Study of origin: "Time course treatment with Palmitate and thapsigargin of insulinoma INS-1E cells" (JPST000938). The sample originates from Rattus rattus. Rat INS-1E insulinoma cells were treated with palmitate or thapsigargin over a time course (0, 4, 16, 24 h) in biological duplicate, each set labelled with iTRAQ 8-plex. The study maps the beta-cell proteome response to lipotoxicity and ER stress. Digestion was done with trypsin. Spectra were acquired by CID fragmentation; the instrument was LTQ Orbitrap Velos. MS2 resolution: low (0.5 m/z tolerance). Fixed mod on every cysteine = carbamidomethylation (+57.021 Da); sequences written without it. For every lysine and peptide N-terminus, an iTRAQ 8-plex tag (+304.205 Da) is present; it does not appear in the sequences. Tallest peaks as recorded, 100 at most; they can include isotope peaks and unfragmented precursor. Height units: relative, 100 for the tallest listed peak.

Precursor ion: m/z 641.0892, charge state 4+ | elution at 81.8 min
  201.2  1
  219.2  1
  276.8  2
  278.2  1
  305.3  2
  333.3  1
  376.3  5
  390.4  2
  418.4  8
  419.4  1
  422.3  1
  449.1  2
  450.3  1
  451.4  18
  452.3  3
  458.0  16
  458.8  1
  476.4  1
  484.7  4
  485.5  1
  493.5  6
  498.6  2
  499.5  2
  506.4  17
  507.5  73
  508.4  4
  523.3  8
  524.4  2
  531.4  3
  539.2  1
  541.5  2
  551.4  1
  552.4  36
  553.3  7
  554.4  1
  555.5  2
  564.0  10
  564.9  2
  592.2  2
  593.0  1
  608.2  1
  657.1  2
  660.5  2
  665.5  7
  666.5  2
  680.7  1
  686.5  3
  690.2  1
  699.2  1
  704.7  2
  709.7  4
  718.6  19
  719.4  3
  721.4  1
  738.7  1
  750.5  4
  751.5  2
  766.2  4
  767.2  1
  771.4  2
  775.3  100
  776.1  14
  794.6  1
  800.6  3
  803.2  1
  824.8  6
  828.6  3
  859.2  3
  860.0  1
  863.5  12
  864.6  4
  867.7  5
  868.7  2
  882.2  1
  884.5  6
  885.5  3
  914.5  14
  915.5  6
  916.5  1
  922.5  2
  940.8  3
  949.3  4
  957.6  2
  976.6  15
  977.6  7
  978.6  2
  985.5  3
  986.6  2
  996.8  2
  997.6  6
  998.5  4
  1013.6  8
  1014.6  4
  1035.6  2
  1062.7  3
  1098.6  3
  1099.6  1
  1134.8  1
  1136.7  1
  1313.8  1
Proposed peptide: AFYNNVLGEYEEYITK
Confidence: high
Modified residues: only the fixed ones
Formula: C105[13C]14H177N25[15N]2O35
Calculated monoisotopic mass: 2560.3311 Da
Error: -1.3 ppm
Bonds covered: 11 of 15
Neutral mass: 2560.328 Da
Order taken from the database: G8-E12
Annotated peaks:
mz,ion
276.8,y2++
376.3,b1
451.4,y1
452.3,y1 13C
458.0,b5++
506.4,b2-NH3
507.5,b6++
523.3,b2
524.4,b2 13C
552.4,y2
553.3,y2 13C
564.0,b7++
665.5,y3
666.5,y3 13C
686.5,b3
718.6,y9++
775.3,y10++
800.6,b4
828.6,y4
914.5,b5
915.5,b5 13C
1013.6,b6
1014.6,b6 13C